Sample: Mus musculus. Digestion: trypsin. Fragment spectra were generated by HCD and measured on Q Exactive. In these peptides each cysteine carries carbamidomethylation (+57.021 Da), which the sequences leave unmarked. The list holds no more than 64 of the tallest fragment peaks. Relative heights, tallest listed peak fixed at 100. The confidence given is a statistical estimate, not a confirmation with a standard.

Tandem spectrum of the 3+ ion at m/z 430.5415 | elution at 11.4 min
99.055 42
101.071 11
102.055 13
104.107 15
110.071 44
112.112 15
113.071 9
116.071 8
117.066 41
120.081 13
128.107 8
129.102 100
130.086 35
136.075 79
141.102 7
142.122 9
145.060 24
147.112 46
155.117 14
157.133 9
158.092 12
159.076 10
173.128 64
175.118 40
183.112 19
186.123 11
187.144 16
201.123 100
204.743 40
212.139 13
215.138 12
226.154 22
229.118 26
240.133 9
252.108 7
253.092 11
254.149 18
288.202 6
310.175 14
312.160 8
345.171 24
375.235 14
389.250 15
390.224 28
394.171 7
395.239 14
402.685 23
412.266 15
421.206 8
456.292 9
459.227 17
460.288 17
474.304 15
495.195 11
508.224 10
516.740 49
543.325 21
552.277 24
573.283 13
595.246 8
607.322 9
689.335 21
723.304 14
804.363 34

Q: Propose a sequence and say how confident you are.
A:
  GSLDIDHNQYK, firm, 99%

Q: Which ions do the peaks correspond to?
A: 101.071 imm. Q | 110.071 imm. H | 117.066 a2 | 129.102 y1-H2O | 130.086 y1-NH3 | 136.075 imm. Y | 145.060 b2 | 147.112 y1 | 240.133 b3-H2O | 310.175 y2 | 345.171 y5++ | 394.171 y6-NH3++ | 402.685 y6++ | 421.206 y3-NH3 | 459.227 y7++ | 495.195 int. DHNQ | 508.224 y8-NH3++ | 516.740 y8++ | 552.277 y4 | 573.283 y9++ | 689.335 y5 | 804.363 y6

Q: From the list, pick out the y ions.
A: y1, y2, y4, y5, y6, y7, y8 and y9.

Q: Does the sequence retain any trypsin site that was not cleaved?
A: There are none.